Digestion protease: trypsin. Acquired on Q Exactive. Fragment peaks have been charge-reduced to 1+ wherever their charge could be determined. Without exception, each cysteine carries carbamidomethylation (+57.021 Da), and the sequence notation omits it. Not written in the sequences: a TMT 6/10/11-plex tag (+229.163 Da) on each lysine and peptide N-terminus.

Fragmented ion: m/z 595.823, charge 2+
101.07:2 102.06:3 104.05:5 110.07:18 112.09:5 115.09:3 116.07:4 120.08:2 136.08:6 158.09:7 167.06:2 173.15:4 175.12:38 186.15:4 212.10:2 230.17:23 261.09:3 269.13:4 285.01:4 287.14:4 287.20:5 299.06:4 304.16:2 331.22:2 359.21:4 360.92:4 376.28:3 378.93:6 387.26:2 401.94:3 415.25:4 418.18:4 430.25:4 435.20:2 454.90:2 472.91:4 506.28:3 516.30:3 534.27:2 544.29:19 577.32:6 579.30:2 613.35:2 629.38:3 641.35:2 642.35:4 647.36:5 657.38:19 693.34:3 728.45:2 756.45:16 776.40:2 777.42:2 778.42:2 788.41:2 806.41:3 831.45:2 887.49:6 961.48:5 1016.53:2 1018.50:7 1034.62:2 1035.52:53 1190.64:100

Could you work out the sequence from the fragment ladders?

The neutral mass calculated from the precursor m/z 595.823 and charge 2+ is 1189.631 Da.

y series | from C-terminus | start H2O + H+ (19.018):
y1 175.12: +156.10 = R
y2 304.16: +129.04 = E
y3 435.20: +131.04 = M
y4 534.27: +99.07 = V
y5 647.36: +113.09 = L/I
y6 776.40: +129.04 = E
MH+ - last y ion: 414.24 = tentatively A + N, or G + Q, after taking off the terminal +229.16, order unknown

b series, read from the N-terminus, starting from a proton (1.007):
b1 287.20: +286.19 = G with the terminal +229.16
b2 415.25: +128.05 = Q
b3 544.29: +129.04 = E
b4 657.38: +113.09 = L/I
b5 756.45: +99.07 = V
b6 887.49: +131.04 = M
b7 1016.53: +129.04 = E
Spacing between the final b ion and MH+ minus water: 156.10 = R

The assignment is GQEIVMER, and calculation gives its mass as 1189.633 Da. Note that the steps do not separate L from I.

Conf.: 0.99
Matched peaks: 1190.64 (p) | 175.12 (y1) | 230.17 (intact tag) | 544.29 (b3) | 657.38 (b4) | 756.45 (b5) | 158.09 (y1-NH3) | 887.49 (b6) | 112.09 (imm R-NH3) | 287.20 (b1) | 647.36 (y5) | 104.05 (imm M) | 415.25 (b2) | 418.18 (y3-NH3) | 287.14 (y2-NH3) | 516.30 (a3) | 629.38 (a4) | 102.06 (imm E) | 1016.53 (b7) | 101.07 (imm Q) | 304.16 (y2) | 776.40 (y6) | 728.45 (a5) | 534.27 (y4) | 387.26 (a2) | 435.20 (y3)